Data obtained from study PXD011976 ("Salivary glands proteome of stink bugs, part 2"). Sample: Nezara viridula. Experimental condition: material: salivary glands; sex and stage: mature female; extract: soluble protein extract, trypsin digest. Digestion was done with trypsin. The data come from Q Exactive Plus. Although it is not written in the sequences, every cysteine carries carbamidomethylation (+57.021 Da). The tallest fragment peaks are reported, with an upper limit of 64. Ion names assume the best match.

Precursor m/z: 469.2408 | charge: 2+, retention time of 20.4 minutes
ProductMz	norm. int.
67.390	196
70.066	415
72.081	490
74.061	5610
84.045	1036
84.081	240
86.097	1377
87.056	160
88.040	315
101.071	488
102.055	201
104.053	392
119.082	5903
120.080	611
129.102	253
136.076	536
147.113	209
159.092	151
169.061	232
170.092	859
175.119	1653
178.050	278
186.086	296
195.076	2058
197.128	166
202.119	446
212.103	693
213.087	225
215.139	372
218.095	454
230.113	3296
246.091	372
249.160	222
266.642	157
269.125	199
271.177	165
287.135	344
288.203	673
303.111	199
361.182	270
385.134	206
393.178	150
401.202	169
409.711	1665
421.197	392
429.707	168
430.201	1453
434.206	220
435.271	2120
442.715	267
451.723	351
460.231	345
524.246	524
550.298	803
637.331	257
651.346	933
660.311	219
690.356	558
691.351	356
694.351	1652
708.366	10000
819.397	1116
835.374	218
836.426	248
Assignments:
- y1, 175.12
- y2, 288.20
- y3, 435.27
- y4, 550.30
- y5, 651.35
- y6, 708.37
- y7, 836.43
- b2, 230.11
- b3, 287.14
- y2-NH3, 271.18
- y6-H2O, 690.36
- y7-NH3, 819.40
- y7-H2O(2+), 409.71
- b2-H2O, 212.10
- b2-NH3, 213.09
- b3-H2O, 269.13
- a1, 74.06
- a2, 202.12
- parent-H2O(2+), 460.23
- int. QG, 186.09
- imm(Q-NH3), 84.05
- imm(L/I), 86.10
- imm(D), 88.04
- imm(Q), 101.07
- imm(F), 120.08
Assignment: TQGTDFIR (confidence 99%)
Modified residues: none
Elemental formula: C40H64N12O14
Theoretical neutral mass: 936.4665 Da
Mass error: +0.6 ppm
Intensity explained: 62%
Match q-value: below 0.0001
Protein: Uncharacterized protein (NEZAVI_LOCUS5994, A0A9P0MLB3)
Position in protein: 1606-1613
Organism: Nezara viridula
Neutral mass: 936.467 Da
Likely interfering peptide: NMGLYGER (2+), giving b2 246.09, b3 303.11, y3 361.18, y4 524.25, y5 637.33, y6 694.35